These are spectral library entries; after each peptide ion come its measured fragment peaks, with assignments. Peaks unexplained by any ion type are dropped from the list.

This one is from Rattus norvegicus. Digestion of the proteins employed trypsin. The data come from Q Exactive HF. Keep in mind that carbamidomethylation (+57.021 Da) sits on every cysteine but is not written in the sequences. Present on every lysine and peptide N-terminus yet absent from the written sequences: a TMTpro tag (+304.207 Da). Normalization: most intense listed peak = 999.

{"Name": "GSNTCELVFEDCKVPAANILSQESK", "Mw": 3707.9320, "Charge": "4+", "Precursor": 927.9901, "data": [[120.0808, 47, "imm F"], [305.2145, 99, "whole tag"], [354.1776, 66, "internal PAAN"], [451.3203, 227, "y1"], [467.2612, 71, "internal PAANI"], [538.3525, 241, "y2"], [664.3582, 101, "b4"], [667.3969, 168, "y3"], [795.4533, 69, "y4"], [882.4864, 219, "y5"], [953.4320, 285, "b6"], [995.5734, 90, "y6"], [1066.5161, 273, "b7"], [1165.5842, 186, "b8"], [1461.8263, 59, "y11"], [2121.0569, 59, "a13"], [2149.0557, 326, "b13"], [2220.1372, 113, "a14"], [2248.1235, 512, "b14"], [2416.2078, 55, "b16"], [2601.2944, 94, "b18"], [2714.3662, 59, "b19"], [3708.9402, 999, "parent"]]}
Probability correct: 0.99